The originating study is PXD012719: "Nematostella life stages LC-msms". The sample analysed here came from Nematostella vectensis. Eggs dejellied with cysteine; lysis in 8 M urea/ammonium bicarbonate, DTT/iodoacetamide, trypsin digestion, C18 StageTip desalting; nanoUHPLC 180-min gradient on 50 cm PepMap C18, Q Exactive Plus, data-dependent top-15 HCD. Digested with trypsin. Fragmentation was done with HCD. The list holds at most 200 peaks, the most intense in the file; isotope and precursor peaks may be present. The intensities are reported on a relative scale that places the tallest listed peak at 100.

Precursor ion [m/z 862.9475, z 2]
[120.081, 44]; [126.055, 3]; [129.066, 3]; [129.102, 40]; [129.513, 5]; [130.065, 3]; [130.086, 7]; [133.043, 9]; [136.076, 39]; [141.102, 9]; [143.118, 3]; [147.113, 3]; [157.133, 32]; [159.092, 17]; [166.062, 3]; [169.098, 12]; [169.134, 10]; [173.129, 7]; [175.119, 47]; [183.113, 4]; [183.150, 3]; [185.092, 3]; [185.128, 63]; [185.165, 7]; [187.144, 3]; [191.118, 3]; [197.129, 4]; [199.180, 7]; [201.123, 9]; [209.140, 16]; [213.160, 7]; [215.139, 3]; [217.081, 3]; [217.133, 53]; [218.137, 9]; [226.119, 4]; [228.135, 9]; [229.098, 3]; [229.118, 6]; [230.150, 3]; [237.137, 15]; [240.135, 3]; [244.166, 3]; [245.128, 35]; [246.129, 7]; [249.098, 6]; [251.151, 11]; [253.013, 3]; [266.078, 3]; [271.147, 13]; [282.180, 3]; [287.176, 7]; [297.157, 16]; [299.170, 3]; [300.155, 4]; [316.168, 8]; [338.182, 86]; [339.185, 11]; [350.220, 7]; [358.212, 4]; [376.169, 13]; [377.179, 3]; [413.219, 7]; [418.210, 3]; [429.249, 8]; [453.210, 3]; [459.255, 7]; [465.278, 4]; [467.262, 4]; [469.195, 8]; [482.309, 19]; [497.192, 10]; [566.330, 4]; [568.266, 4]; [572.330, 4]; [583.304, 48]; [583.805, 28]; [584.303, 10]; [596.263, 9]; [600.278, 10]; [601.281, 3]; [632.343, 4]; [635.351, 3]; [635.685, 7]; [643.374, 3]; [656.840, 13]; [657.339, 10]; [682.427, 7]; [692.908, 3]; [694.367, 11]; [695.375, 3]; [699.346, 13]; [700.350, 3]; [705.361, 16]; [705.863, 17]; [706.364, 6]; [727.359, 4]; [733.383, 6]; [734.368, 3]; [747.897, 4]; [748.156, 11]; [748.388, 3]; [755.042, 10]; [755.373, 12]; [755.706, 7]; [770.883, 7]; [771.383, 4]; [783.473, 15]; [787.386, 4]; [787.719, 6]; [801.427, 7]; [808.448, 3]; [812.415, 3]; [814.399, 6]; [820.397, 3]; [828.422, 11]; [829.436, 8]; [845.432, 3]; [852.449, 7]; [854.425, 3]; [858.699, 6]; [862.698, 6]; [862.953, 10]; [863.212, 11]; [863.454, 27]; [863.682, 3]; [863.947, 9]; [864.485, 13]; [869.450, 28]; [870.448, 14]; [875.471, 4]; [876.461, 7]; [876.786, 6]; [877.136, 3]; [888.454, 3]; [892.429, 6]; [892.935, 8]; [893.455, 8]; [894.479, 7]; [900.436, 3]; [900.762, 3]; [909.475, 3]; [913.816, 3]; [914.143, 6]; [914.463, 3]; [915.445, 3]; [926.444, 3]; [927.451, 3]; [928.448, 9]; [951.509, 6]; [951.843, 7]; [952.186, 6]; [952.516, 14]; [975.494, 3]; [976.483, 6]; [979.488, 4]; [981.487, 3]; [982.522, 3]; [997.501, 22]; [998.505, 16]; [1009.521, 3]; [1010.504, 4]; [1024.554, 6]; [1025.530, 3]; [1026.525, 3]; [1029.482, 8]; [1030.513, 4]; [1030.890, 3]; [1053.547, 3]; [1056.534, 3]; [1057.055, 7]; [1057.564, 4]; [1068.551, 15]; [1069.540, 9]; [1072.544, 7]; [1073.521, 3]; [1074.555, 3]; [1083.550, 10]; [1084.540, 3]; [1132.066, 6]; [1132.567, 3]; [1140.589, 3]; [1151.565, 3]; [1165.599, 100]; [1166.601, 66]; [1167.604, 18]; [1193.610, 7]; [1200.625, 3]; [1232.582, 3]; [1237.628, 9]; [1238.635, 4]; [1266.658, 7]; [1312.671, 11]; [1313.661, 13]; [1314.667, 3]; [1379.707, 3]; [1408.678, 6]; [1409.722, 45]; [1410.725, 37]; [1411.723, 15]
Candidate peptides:
* IAMPFPAQGLVFDYR (very strong)
Chemical formula: C82H121N19O20S
Monoisotopic mass: 1723.8756 Da
Bond coverage: 12 of 14
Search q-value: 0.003
Organism: Nematostella vectensis
Measured neutral mass: 1723.880 Da
Order not shown by the fragments: I1-A2, G9-L10
Peaks accounted for: 120.081: imm. F, 136.076: imm. Y, 141.102: PA-CO internal, 157.133: a2, 169.098: PA internal, 175.119: y1, 185.128: b2, 185.165: LV-CO internal, 213.160: LV internal, 217.133: PF-CO internal, 218.137: PF-CO internal isotope, 229.098: MP internal, 245.128: PF internal, 246.129: PF internal isotope, 297.157: PAQ internal, 299.170: QGL internal, 316.168: b3, 338.182: y2, 339.185: y2 isotope, 376.169: MPF internal, 413.219: b4, 453.210: y3, 467.262: PAQGL internal, 566.330: PAQGLV internal, 583.304: y10++, 583.805: y10++ isotope, 584.303: y10++ 2nd isotope, 600.278: y4, 601.281: y4 isotope, 656.840: y11++, 657.339: y11++ isotope, 699.346: y5, 700.350: y5 isotope, 705.361: y12++, 705.863: y12++ isotope, 706.364: y12++ 2nd isotope, 770.883: y13++, 771.383: y13++ isotope, 854.425: prec-NH3++, 869.450: y7, 870.448: y7 isotope, 979.488: y8-H2O, 997.501: y8, 998.505: y8 isotope, 1009.521: b10-NH3, 1068.551: y9, 1165.599: y10, 1166.601: y10 isotope, 1167.604: y10 2nd isotope, 1312.671: y11, 1409.722: y12, 1410.725: y12 isotope, 1411.723: y12 2nd isotope